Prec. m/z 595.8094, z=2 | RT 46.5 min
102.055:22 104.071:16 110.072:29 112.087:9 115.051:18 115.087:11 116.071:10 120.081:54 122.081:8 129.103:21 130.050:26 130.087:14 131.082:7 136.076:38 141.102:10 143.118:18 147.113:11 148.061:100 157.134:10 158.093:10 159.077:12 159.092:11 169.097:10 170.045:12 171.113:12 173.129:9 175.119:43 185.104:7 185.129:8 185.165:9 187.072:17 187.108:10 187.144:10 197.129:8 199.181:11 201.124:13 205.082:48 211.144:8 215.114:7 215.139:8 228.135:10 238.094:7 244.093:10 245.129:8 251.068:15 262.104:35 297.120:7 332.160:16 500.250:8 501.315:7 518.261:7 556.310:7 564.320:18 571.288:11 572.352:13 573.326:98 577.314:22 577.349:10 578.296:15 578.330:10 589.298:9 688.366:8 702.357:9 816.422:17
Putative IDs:
#1 APFSSVVAGIGGQ[Deamidated], almost certain, 99%
Calculated mass: 1189.5979 Da
Error: +5.3 ppm
Backbone bonds with an ion: 7 of 12
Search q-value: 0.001
Measured neutral mass: 1189.604 Da
Residues the ladder does not order: A1-P2, F3-V6, A8-G9
Marked peaks:
148.061: y1
205.082: y2
262.104: y3
169.097: b2
589.298: b6
688.366: b7
816.422: b9
130.050: y1-H2O
187.072: y2-H2O
244.093: y3-H2O
571.288: b6-H2O
141.102: a2
228.135: internal VAG
332.160: internal PFS
518.261: internal PFSSV
120.081: imm(F)

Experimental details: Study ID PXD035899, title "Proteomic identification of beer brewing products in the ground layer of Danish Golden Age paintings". Sample conditions: material: painting ground layer (canvas). Protein cleavage by trypsin. Acquisition: HCD on Q Exactive HF.